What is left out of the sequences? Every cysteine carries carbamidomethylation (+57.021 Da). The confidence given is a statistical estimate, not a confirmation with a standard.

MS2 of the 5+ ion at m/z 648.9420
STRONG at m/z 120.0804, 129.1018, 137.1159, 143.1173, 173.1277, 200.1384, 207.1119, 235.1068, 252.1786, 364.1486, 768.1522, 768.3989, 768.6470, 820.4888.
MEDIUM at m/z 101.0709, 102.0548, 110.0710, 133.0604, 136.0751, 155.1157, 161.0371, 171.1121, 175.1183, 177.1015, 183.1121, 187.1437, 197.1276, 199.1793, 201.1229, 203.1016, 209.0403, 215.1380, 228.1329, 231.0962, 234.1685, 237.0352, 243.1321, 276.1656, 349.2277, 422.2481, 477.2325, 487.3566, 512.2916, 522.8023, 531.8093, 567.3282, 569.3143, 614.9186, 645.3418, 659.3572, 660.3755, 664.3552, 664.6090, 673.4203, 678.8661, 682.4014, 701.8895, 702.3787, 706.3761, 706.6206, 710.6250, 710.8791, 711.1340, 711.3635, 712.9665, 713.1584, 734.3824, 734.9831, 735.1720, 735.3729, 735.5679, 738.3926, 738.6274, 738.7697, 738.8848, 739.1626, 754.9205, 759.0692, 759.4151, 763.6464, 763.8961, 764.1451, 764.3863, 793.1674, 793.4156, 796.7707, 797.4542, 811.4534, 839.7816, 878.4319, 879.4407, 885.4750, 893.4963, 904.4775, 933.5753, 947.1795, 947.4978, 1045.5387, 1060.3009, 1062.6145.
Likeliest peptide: AVTEQGHELSNEERNLLSVAYKNVVGARR with an M+1 precursor (confidence 85%)
Molecular formula: C137H227N45O46 | Theoretical neutral mass: 3238.6807 Da | Protein: 14-3-3 protein beta/alpha (YWHAB, P31946) | Residues: 30-58 | Taxon: Homo sapiens | Precursor neutral mass: 3239.674 Da (M+1 peak)
Peaks accounted for: 143.1173 a2, 171.1121 b2, 136.0751 imm(Y), 531.8093 y9(2+), 660.3755 y12(2+), 1062.6145 y9, 567.3282 y10(2+), 175.1183 y1, 904.4775 y24(3+), 101.0709 imm(Q), 110.0710 imm(H), 102.0548 imm(E), 839.7816 y22(3+), 796.7707 y21(3+), 645.3418 precursor-17(5+), 759.0692 y20(3+), 885.4750 y23(3+)

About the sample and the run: Taxonomy: Homo sapiens. Experimental condition: material: cell lysate; method: SILAC, Q Exactive; silac pair: MCF-10A vs MCF-7. Peptides were produced with trypsin as the protease. Peptide fragmentation: HCD.